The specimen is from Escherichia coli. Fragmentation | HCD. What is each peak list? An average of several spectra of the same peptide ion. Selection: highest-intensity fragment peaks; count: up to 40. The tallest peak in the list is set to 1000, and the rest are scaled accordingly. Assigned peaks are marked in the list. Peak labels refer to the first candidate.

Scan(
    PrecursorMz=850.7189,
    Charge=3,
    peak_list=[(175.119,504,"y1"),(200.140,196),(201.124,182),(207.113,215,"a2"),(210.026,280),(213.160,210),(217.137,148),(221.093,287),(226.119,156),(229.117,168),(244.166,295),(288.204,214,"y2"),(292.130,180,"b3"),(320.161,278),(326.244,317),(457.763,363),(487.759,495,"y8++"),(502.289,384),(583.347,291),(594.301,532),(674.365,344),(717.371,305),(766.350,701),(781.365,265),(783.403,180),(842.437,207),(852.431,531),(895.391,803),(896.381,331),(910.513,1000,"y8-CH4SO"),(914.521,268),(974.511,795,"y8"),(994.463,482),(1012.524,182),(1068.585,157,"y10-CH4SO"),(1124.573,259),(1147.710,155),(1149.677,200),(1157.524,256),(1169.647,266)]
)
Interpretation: SFGAMQTFNSSEMSAPQM(+15.99)QSVLR (60%)